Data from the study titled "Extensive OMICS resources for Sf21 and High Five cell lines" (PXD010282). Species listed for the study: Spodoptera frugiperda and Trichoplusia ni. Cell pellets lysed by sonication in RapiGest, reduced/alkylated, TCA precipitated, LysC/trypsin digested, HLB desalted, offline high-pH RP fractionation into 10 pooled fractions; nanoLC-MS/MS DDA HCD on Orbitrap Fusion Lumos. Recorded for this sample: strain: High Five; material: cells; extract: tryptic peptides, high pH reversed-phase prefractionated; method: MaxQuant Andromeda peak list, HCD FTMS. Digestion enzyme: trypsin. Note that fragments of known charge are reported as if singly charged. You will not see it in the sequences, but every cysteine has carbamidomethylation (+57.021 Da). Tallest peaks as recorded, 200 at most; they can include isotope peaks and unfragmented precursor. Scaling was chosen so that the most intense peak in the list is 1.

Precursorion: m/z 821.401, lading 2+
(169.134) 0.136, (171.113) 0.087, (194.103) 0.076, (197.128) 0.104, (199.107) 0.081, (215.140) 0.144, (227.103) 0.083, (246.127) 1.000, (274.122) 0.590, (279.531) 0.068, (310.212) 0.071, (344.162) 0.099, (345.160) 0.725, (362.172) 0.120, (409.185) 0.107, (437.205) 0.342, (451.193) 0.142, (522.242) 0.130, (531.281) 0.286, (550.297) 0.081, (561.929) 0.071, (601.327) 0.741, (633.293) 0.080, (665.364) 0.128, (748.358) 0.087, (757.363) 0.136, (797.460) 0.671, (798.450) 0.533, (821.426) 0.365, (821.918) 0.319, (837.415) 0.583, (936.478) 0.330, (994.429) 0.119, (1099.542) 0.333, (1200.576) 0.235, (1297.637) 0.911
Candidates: {"CLAPTYVGDFNLSGK": "99%"}
Modifications: only the fixed ones
Formula: C73H112N18O23S
Monoisotopic mass: 1640.7868 Da
Explained intensity: 52%
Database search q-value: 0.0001
Residues the ladder does not order: C1-L2, G8-D9, F10-K15
Annotation:
| m/z | ion |
|---|---|
| 665.364 | y6 |
| 837.415 | y8 |
| 936.478 | y9 |
| 1099.542 | y10 |
| 1200.576 | y11 |
| 1297.637 | y12 |
| 274.122 | b2 |
| 345.160 | b3 |
| 246.127 | a2 |
| 171.113 | internal-PT-CO |
| 199.107 | internal-PT |
| 344.162 | internal-PTY-H2O |
| 362.172 | internal-PTY |